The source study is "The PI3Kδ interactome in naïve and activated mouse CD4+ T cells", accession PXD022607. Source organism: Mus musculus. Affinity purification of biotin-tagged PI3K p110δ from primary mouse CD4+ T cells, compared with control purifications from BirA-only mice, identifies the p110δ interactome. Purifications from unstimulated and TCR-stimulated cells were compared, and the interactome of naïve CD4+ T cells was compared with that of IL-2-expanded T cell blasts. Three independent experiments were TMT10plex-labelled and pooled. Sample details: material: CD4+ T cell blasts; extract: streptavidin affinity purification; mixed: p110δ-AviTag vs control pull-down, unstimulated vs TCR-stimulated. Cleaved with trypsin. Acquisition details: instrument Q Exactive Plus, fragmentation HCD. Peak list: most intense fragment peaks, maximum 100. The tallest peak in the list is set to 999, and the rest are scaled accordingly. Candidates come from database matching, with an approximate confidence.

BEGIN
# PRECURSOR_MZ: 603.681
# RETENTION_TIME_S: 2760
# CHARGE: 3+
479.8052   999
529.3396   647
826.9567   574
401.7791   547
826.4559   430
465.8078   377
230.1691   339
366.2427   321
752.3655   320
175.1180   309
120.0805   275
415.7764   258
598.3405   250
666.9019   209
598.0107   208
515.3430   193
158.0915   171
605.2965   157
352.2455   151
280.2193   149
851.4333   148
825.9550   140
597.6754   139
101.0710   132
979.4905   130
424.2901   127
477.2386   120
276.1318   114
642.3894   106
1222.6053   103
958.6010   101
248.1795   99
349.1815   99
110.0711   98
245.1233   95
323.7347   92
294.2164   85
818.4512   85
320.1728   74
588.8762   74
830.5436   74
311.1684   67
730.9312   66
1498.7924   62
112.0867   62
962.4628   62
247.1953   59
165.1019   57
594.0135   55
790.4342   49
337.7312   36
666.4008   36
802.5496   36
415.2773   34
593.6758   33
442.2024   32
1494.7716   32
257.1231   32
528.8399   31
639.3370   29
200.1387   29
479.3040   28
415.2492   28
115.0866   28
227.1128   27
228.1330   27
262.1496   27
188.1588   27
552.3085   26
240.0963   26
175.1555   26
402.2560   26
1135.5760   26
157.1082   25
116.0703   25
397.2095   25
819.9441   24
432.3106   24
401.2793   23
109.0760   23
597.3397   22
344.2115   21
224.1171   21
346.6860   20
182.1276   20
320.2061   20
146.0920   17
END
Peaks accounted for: immonium Q (101.0710); immonium R-17 (112.0867); immonium F (120.0805); y1-18 (157.1082); y1-17 (158.0915); y1 (175.1180); int VQ-28 (200.1387); int VQ (228.1330); cleaved tag (230.1691); y2-17 (245.1233); int QQ (257.1231); y2 (262.1496); int FQ (276.1318); b1^2+ (294.2164); b2^2+ (337.7312); y3 (349.1815); b3^2+ (366.2427); b4^2+ (415.7764); y4 (477.2386); b5^2+ (479.8052); b6^2+ (529.3396); precursor-18^3+ (597.6754); precursor-17^3+ (598.0107); precursor-17^3+ isotope (598.3405); y5 (605.2965); b8^2+ (666.9019); b9^2+ (730.9312); y6 (752.3655); a4 (802.5496); b4 (830.5436); y7 (851.4333); b5 (958.6010); y8-17 (962.4628); y8 (979.4905); y10 (1135.5760); y11 (1222.6053)
Rank 1: [TMT6plex]-K[TMT6plex]SGVQVFQQSSR [99%]
Modifications: a TMT 6/10/11-plex tag on the N-terminus and a TMT 6/10/11-plex tag on K1
Molecular formula: C73[13C]8H135N21[15N]2O23
Matched intensity: 58%
Bonds covered: 11 of 11
Species: Mus musculus
Observed mass: 1808.021 Da
Residues the ladder does not order: none